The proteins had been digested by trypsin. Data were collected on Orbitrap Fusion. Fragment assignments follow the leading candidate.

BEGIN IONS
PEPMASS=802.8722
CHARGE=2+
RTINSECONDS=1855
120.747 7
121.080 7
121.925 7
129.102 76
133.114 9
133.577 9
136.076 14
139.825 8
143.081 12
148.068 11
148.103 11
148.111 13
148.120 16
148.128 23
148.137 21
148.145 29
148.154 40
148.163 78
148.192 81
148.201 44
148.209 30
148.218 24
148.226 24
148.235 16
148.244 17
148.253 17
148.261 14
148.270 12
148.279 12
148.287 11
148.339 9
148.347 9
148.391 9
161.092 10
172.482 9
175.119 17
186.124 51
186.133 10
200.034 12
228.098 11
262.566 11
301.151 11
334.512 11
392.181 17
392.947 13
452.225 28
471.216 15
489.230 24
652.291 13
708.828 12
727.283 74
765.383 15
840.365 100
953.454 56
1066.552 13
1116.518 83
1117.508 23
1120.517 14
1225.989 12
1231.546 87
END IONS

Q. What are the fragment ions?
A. y1 = 175.119, y3 = 452.225, y5 = 727.283, y6 = 840.365, y7 = 953.454, y8 = 1116.518, y9 = 1231.546, y11++ = 708.828, b5 = 489.230, b6 = 652.291, b7 = 765.383, b3-H2O = 228.098, b5-H2O = 471.216, a2 = 161.092, internal-GKD = 301.151, internal-DYL = 392.181, immonium Y = 136.076

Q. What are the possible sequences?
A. STGKDYLLC[+57.0215]DYNR
Probability correct: 99%

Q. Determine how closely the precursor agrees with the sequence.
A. By calculation the m/z is 802.8723, which means an error of -0.1 ppm.

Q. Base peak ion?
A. The signal at m/z 840.365 is annotated y6: the last 6 residues (LCDYNR), charge 1+.

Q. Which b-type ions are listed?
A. b5, b6 and b7.